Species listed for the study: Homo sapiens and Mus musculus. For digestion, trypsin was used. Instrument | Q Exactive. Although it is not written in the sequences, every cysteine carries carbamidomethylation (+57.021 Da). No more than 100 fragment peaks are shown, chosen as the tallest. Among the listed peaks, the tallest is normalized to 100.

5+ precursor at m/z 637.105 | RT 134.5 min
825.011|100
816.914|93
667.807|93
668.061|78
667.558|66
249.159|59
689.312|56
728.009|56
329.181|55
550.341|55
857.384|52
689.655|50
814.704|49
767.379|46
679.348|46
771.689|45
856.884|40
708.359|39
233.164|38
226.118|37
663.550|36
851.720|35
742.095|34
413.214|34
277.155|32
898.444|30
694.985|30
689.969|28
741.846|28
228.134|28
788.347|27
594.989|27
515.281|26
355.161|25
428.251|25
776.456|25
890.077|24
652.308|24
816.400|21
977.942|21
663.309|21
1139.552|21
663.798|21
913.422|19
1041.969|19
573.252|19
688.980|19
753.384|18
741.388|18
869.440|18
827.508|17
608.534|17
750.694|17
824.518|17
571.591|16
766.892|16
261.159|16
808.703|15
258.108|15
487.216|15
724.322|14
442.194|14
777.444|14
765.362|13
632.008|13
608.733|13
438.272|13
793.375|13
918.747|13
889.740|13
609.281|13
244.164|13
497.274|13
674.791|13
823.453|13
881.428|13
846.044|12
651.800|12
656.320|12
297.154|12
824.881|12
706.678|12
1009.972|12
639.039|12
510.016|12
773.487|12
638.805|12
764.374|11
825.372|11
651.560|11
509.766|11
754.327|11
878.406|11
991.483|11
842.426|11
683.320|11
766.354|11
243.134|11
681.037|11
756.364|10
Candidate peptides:
#1 SLQVSPQEMVQEIHQVLM(ox)DREDTCHR, 99%
PTMs: oxidation on M18; Chemical formula: C130H213N41O46S3; Theoretical neutral mass: 3180.4751 Da; Intensity explained: 29%; Bond coverage: 16 of 25; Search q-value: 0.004; Residues the ladder does not order: S1-Q3, L17-D19, R20-D22, T23-R26
Peak annotations:
573.252	y4
487.216	y7++ +RED
674.791	y10++ +LM(ox)D
724.322	y11++ +V
788.347	y12++ +Q
856.884	y13++ +H
571.591	y13+++
913.422	y14++ +I
609.281	y14+++
977.942	y15++ +E
652.308	y15+++
1041.969	y16++ +Q
694.985	y16+++
728.009	y17+++ +V
771.689	y18+++ +M
814.704	y19+++ +E
857.384	y20+++ +Q
889.740	y21+++ +P
918.747	y22+++ +S
329.181	b3 +SLQ
428.251	b4 +V
515.281	b5 +S
869.440	b8 +PQE
824.881	y13-CH4SO++
881.428	y14-CH4SO++
1009.972	y16-CH4SO++
497.274	b5-H2O
355.161	internal PQE
442.194	internal SPQE
890.077	y21+++ isotope